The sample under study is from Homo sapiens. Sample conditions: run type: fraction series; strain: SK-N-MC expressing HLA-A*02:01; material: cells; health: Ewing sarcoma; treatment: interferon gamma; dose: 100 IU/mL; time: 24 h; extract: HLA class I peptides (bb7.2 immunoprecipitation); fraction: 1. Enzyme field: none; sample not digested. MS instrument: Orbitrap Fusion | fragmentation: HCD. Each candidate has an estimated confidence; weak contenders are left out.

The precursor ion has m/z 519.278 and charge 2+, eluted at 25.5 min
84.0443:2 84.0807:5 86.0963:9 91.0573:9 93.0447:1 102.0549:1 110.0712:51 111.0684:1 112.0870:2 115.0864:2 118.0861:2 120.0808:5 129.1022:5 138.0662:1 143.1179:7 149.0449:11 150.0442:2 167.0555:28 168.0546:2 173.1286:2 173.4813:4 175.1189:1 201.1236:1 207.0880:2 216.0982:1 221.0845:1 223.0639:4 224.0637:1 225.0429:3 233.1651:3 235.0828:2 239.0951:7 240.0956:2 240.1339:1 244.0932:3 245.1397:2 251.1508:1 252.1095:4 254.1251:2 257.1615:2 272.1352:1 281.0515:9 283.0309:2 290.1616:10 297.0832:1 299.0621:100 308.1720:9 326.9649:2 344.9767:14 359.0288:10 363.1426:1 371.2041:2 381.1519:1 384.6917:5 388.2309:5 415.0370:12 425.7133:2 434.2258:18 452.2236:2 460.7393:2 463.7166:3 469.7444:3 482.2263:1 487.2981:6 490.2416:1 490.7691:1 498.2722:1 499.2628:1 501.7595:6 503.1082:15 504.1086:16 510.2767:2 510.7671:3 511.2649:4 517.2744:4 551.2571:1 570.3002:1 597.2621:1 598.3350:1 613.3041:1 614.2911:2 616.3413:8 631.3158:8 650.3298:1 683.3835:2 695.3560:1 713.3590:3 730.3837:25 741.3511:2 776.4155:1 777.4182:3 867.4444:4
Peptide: GLHNEVNRV [very high]
Formula: C43H72N16O14; Calculated mass: 1036.5414 Da; Share of listed intensity explained: 35%; Bond coverage: 7 of 8; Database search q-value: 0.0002; Organism: Homo sapiens; Order not fixed by the main ion series: N7-R8
Matched peaks:
y1+ 118.0861
y3+ 388.2309
y4+ 487.2981
y5+ 616.3413
y6+ 730.3837
y7+ 867.4444
y7++ 434.2258
y8++ 490.7691
b3+ 308.1720
b5+ 551.2571
b6+ 650.3298
b8++ 460.7393
y2-NH3+ 257.1615
y3-NH3+ 371.2041
y5-H2O+ 598.3350
y6-NH3+ 713.3590
y7-NH3++ 425.7133
b3-H2O+ 290.1616
b8-NH3++ 452.2236
a2+ 143.1179
p-H2O++ 510.2767
p-NH3++ 510.7671
internal HNE-H2O 363.1426
internal HNE 381.1519
internal EVNR 499.2628
E-H2O immonium 84.0443
L/I immonium 86.0963
E immonium 102.0549
H immonium 110.0712
R-NH3 immonium 112.0870
p-NH3++ M+1 511.2649